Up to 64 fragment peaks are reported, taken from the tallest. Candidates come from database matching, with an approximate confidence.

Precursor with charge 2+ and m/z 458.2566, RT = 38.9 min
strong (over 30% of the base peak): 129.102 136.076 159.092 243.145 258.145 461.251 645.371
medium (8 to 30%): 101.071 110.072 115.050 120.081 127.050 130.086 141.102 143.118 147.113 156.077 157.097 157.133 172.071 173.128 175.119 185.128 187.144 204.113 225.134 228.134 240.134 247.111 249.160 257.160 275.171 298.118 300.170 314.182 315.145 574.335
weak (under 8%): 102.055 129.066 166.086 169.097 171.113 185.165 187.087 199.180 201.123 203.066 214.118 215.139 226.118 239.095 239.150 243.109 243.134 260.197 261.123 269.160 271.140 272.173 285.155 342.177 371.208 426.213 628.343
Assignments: 101.071 immonium Q | 115.050 b2 | 129.102 y1-H2O | 130.086 y1-NH3 | 147.113 y1 | 159.092 immonium W | 172.071 b3 | 214.118 int(GGV) | 228.134 int(GVA) | 243.145 a4 | 257.160 y2-H2O | 258.145 y2-NH3 | 271.140 b4 | 275.171 y2 | 285.155 int(GGVA) | 314.182 a5 | 342.177 b5 | 371.208 int(ALW) | 461.251 y3 | 574.335 y4 | 628.343 y5-NH3 | 645.371 y5
Assignment: GGGVALWQK (confident, 99%)
Formula: C42H66N12O11
Theoretical neutral mass: 914.4974 Da
Mass error: +1.4 ppm
Bond coverage: 7 of 8
Protein: Plastid lipid-associated protein/fibrillin conserved domain-containing protein (Synpcc7942_0341, Q31RE6)
Measured neutral mass: 914.499 Da
Residues whose order the peaks leave open: none

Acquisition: Species: Synechococcus elongatus PCC 7942 = FACHB-805. Recorded for this sample: strain: PCC 7942; material: isolated thylakoid membranes; genotype: wild type; medium: BG11; treatment: growth light (40 µmol photons m-2 s-1); time: 14 days. enzyme=trypsin. Data acquired on Q Exactive.